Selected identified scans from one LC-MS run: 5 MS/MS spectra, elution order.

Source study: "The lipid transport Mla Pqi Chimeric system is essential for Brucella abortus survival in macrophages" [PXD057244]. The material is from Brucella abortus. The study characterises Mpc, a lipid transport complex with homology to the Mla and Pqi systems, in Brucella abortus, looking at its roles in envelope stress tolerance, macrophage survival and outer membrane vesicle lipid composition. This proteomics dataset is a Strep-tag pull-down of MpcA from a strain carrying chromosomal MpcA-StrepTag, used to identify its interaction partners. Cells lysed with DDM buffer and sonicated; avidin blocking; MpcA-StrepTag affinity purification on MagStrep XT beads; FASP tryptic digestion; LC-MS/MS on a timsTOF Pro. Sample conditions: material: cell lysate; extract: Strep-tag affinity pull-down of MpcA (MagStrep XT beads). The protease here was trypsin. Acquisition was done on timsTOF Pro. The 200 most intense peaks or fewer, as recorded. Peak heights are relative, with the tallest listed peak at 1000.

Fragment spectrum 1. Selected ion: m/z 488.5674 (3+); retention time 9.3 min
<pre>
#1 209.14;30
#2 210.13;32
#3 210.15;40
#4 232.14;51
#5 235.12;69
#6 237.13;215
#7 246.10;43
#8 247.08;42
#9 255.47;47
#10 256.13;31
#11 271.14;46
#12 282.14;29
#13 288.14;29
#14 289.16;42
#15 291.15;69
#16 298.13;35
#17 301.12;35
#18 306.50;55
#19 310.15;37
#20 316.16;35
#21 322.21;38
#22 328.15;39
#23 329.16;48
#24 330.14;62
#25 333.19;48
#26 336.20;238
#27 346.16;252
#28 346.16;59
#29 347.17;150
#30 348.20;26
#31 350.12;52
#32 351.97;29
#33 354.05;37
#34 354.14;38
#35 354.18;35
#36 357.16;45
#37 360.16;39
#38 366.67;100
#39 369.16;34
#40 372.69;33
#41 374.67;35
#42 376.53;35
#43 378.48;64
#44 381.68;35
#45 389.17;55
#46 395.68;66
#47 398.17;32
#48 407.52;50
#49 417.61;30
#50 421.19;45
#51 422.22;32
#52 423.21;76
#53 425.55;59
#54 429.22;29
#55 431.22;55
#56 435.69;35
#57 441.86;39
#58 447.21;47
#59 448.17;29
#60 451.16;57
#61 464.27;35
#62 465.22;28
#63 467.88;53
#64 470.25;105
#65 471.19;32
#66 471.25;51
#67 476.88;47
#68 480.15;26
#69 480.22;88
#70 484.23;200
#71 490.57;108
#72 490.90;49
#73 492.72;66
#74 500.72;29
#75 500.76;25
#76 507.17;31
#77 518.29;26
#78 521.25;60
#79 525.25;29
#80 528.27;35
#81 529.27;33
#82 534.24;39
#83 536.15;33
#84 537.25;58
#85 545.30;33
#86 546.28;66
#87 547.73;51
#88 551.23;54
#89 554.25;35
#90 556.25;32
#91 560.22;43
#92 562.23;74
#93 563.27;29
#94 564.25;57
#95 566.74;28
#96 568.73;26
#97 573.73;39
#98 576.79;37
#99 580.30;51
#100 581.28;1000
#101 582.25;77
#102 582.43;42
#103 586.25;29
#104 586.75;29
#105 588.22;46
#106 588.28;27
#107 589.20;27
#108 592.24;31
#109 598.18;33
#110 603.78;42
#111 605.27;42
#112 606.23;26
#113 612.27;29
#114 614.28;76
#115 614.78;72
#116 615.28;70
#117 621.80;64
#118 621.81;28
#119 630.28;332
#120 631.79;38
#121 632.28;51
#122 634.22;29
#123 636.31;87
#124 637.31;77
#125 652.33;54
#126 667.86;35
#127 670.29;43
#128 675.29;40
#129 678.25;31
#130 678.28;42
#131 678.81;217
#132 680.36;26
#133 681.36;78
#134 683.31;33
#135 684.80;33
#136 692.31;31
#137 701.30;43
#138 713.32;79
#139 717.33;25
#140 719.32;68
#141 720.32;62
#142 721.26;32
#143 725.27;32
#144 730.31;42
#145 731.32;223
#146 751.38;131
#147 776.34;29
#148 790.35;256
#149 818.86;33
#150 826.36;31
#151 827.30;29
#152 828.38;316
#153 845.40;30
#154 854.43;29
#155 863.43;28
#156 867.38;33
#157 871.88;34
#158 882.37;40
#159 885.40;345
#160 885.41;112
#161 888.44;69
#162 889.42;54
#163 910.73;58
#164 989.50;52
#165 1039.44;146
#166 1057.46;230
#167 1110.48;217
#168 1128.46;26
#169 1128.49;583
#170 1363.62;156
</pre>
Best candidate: VHVAGDGPTC[Carbamidomethyl]HTGR
Confidence: 99%
Bond coverage: 11 of 13; Species: Brucella abortus
Annotated peaks: 1128.49 y_11, 885.40 y_8, 630.28 y_5, 828.38 y_7, 336.20 b_3, 1057.46 y_10, 731.32 y_6, 1110.48 y_11-H2O, 237.13 b_2, 1039.44 y_10-H2O, 470.25 y_4, 636.31 b_7, 713.32 y_6-H2O, 614.28 y_12++, 614.78 y_12++ 13C, 615.28 y_12++ 13C2, 232.14 y_2, 333.19 y_3, 357.16 y_6-H2O++, 605.27 y_12-H2O++, 301.12 int. AGDG, 316.16 y_3-NH3, 867.38 y_8-H2O, 256.13 int. GPT, 209.14 a_2, 500.72 y_9++, 612.27 y_5-H2O

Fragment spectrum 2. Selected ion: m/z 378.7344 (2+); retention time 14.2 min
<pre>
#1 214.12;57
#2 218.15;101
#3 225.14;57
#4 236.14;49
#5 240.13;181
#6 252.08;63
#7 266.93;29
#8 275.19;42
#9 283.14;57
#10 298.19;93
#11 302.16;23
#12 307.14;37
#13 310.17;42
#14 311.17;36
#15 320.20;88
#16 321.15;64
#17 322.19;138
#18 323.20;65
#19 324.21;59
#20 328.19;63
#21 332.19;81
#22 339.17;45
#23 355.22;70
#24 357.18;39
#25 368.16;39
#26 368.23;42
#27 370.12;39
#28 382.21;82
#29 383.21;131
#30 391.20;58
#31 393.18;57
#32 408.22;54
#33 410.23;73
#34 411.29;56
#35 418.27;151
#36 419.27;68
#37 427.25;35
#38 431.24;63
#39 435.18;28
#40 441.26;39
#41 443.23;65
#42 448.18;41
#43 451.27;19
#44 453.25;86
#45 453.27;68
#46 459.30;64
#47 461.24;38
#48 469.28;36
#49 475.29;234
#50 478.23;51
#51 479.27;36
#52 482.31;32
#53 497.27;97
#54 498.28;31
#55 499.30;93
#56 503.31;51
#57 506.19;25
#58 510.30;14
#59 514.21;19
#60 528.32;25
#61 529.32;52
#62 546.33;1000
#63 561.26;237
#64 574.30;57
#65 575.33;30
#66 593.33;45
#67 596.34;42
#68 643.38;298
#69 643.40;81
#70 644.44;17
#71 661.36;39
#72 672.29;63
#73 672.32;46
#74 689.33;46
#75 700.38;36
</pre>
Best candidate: LPAGVTAK
Confidence: 99%
Bond coverage: 5 of 7; Species: Brucella abortus
Annotated peaks: 546.33 y_6, 643.38 y_7, 475.29 y_5, 418.27 y_4, 322.19 y_7++, 218.15 y_2, 497.27 int. PAGVTA

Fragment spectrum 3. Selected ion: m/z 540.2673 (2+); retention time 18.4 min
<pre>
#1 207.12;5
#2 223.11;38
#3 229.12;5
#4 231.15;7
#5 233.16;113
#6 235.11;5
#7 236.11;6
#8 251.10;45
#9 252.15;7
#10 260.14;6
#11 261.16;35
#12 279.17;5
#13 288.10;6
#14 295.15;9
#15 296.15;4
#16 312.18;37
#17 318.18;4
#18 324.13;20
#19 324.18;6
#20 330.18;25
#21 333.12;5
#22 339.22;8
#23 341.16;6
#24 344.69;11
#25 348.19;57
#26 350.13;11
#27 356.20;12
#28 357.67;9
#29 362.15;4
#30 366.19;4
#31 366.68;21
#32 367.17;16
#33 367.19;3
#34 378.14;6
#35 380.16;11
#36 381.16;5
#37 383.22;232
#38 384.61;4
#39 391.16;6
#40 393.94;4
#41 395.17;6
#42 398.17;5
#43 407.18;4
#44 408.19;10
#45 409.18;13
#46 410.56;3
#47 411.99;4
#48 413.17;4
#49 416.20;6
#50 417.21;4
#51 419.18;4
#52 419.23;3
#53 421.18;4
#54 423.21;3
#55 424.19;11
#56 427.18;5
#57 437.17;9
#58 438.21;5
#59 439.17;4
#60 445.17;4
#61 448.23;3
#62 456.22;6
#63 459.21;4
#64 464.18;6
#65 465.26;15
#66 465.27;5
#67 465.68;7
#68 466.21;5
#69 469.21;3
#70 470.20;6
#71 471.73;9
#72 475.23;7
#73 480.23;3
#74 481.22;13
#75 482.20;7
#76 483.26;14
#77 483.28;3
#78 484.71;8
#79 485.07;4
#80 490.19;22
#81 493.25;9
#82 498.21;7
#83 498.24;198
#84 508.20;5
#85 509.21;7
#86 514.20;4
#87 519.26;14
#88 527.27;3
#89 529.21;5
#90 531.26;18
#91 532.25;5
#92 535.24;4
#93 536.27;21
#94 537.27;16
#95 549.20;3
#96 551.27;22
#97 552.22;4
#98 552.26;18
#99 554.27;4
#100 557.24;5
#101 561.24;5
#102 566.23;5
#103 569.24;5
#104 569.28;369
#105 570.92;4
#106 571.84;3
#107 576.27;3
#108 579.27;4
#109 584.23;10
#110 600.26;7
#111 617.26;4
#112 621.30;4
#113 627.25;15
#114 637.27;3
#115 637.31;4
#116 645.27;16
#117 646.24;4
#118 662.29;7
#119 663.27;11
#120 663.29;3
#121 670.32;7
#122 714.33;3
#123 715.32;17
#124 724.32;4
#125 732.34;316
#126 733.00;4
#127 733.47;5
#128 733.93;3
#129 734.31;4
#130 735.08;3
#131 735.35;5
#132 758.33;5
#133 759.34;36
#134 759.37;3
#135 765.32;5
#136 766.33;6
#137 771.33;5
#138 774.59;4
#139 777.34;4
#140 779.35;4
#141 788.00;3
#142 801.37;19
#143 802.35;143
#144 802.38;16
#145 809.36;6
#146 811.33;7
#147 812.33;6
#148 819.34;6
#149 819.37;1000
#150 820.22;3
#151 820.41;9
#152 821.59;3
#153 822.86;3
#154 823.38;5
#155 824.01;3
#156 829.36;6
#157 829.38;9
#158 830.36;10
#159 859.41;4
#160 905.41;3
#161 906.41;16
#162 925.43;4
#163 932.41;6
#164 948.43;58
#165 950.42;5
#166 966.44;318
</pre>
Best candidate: IFSYADAHR
Confidence: 99%
Bond coverage: 8 of 8; Species: Brucella abortus
Annotated peaks: 819.37 y_7, 569.28 y_5, 966.44 y_8, 732.34 y_6, 383.22 y_3, 498.24 y_4, 802.35 y_7-NH3, 233.16 a_2, 948.43 y_8-H2O, 348.19 b_3, 251.10 int. SY, 223.11 int. SY-CO, 312.18 y_2, 261.16 b_2, 330.18 b_3-H2O, 551.27 y_5-H2O, 366.68 y_6++, 324.13 int. DAH, 801.37 y_7-H2O, 552.26 y_5-NH3, 531.26 precursor-H2O++, 715.32 y_6-NH3, 802.38 y_7-H2O 13C, 481.22 y_4-NH3, 350.13 int. YAD, 295.15 y_2-NH3, 357.67 y_6-H2O++, 493.25 b_4-H2O, 437.17 int. SYAD, 395.17 int. ADAH, 398.17 int. FSY, 235.11 int. FS, 296.15 y_2-NH3 13C, 366.19 y_3-NH3, 469.21 int. FSYA, 714.33 y_6-H2O, 480.23 y_4-H2O, 905.41 b_8

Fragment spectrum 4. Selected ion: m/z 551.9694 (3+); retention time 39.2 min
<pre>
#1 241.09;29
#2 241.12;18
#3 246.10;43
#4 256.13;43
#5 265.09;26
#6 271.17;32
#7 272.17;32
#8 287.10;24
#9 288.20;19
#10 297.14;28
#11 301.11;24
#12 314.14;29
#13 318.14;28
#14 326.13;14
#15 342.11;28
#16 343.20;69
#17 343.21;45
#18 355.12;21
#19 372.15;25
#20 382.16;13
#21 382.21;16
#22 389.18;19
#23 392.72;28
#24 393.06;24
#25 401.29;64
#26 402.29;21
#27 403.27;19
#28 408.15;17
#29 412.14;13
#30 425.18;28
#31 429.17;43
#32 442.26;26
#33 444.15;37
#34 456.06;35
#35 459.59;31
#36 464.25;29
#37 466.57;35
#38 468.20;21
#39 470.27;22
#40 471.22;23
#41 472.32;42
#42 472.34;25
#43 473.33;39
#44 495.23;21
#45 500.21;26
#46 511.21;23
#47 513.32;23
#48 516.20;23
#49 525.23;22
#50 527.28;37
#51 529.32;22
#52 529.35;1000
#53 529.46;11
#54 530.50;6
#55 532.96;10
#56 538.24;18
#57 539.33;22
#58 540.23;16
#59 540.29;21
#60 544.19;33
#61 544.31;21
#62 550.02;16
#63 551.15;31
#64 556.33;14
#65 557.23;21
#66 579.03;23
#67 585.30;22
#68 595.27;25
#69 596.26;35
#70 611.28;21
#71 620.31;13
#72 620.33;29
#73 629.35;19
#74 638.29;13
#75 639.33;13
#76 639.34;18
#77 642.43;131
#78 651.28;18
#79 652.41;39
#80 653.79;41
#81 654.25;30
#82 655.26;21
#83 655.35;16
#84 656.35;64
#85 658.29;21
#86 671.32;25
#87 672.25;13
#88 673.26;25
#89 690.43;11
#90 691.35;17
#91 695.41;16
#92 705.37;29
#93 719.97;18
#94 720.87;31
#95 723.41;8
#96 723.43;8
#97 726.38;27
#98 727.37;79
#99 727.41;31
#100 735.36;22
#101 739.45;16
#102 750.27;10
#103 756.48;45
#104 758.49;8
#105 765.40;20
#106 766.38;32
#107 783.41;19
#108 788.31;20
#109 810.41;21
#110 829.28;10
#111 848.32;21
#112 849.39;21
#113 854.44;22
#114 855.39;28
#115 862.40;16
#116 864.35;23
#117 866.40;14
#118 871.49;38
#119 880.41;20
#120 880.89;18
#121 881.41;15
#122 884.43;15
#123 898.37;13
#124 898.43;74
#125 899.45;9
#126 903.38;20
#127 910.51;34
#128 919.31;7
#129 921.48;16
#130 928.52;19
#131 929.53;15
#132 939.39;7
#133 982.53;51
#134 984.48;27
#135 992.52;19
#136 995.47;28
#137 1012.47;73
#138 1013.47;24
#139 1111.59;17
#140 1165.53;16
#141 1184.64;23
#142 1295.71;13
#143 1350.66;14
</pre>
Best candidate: LLDQGQAGDNIGALIR
Confidence: 99%
Bond coverage: 11 of 15; Species: Brucella abortus
Annotated peaks: 529.35 y_5, 642.43 y_6, 898.43 b_9, 1012.47 b_10, 401.29 y_3, 982.53 y_10-NH3, 756.48 y_7, 429.17 int. DQGQ, 472.32 y_4, 871.49 y_8, 527.28 b_5, 910.51 y_9-H2O, 766.38 b_8-NH3, 314.14 int. QGQ, 726.38 b_7, 984.48 a_10, 442.26 a_4, 372.15 int. QAGD, 287.10 int. GDN, 1013.47 b_10 13C, 1184.64 y_12, 470.27 b_4, 402.29 y_3 13C, 880.41 b_9-H2O, 288.20 y_2, 928.52 y_9, 655.35 b_6, 739.45 y_7-NH3, 1165.53 b_12-NH3, 881.41 b_9-H2O 13C, 929.53 y_9 13C

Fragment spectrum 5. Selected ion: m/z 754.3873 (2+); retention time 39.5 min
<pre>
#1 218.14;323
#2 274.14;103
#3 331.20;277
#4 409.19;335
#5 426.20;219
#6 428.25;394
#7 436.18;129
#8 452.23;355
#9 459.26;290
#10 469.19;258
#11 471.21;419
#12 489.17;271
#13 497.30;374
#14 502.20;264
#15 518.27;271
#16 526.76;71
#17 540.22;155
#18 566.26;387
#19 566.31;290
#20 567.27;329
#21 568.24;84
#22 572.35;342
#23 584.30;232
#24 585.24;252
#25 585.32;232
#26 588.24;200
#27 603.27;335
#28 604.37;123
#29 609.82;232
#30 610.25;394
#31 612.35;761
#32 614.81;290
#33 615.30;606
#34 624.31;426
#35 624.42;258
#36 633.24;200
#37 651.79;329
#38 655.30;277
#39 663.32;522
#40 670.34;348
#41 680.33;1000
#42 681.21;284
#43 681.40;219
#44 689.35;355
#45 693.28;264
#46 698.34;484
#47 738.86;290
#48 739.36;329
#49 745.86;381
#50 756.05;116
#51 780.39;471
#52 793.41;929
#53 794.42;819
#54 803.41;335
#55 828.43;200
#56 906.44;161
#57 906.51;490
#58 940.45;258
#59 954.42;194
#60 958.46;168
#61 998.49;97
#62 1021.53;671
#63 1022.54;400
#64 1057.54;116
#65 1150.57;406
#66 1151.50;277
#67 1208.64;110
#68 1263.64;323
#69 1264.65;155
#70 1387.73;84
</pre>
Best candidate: LMNQDIIDLYNR
Confidence: 99%
Bond coverage: 6 of 11
Annotated peaks: 680.33 y_5, 793.41 y_6, 794.42 y_6 13C, 1021.53 y_8, 663.32 y_5-NH3, 906.51 y_7, 1022.54 y_8 13C, 745.86 precursor-NH3++, 452.23 y_3, 1263.64 y_10, 585.24 b_5-NH3, 828.43 b_7, 1264.65 y_10 13C